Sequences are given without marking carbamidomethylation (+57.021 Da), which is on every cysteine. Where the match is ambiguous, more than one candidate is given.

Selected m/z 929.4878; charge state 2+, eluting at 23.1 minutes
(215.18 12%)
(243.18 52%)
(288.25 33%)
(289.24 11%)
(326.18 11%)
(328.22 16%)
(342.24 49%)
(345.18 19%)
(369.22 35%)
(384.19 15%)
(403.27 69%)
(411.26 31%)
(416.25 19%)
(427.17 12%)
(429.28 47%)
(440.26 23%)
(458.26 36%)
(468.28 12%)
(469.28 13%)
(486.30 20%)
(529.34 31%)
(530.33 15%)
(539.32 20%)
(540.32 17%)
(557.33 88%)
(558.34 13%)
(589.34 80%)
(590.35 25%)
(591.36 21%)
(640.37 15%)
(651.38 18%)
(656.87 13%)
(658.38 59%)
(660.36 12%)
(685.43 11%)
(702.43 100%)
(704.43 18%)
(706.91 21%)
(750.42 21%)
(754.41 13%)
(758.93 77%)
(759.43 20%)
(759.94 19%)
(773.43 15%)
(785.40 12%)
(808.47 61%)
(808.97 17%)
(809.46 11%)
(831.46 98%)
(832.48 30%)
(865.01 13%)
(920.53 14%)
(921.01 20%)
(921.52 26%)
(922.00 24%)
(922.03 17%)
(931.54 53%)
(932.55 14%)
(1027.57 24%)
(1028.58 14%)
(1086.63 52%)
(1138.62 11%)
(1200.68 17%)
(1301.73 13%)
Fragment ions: y2 = 288.25, y3 = 403.27, y4 = 589.34, y5 = 702.43, y6 = 831.46, y9 = 1086.63, y10 = 1200.68, y11 = 1301.73, y11^2 = 651.38, y14^2 = 758.93, y15^2 = 808.47, y16^2 = 865.01, b2 = 243.18, b3 = 342.24, b4 = 429.28, b5 = 486.30, b6 = 557.33, b7 = 658.38, b11 = 1027.57, y5-NH3 = 685.43, b4-H2O = 411.26, b5-H2O = 468.28, b6-H2O = 539.32, b7-H2O = 640.37, b8-H2O = 754.41, b12-H2O = 1138.62, a2 = 215.18, a5 = 458.26, a6 = 529.34, parent-H2O^2 = 920.53, b6 isotope = 558.34, y4 isotope = 590.35, y6 isotope = 832.48, b11 isotope = 1028.58
What it could be: {"ELVSGATNGVVELWDIR": "secure, 99%"}
Modifications: none
Chemical formula: C82H132N22O27
Calculated mass: 1856.9632 Da
Precursor mass error: -1.2 ppm
Matched intensity: 69%
Bond coverage: 13 of 16
From protein: Target of rapamycin complex 1 subunit KOG1 (KOG1, P38873)
Taxon: Saccharomyces cerevisiae
Residues whose order the peaks leave open: G9-V11, I16-R17

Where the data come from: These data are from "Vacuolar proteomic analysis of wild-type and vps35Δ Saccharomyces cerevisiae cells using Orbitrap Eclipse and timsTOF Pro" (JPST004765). organism=Saccharomyces cerevisiae. Sample details: strain: BY4741; material: isolated vacuoles; genotype: vps35 deletion; time: stationary phase. The protease here was trypsin. Low-resolution MS/MS; allow 0.5 m/z on fragment masses.